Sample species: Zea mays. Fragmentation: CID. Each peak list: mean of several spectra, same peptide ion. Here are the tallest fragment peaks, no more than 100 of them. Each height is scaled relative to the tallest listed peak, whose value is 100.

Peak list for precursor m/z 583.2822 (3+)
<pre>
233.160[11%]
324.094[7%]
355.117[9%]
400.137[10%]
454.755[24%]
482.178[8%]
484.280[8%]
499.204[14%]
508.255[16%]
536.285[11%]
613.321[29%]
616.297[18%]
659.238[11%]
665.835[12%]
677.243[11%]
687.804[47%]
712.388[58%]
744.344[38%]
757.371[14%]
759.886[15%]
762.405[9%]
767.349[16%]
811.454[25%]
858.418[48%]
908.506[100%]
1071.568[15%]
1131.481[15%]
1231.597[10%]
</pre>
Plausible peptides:
* DNSTVC(+57.02)YPVVETVHK, almost certain
Modified residues: carbamidomethylation on C6 | Calculated mass: 1746.8247 Da | Bonds covered: 8 of 14
Ions assigned: 484.280 -> y4; 613.321 -> y5 +E; 712.388 -> y6 +V; 811.454 -> y7 +V; 908.506 -> y8 +P; 454.755 -> y8++; 1071.568 -> y9 +Y; 536.285 -> y9++; 1231.597 -> y10 +C(+57.02); 616.297 -> y10++; 665.835 -> y11++ +V; 677.243 -> b6; 400.137 -> b4-H2O; 499.204 -> b5-H2O; 659.238 -> b6-H2O; 324.094 -> int(C(+57.02)Y)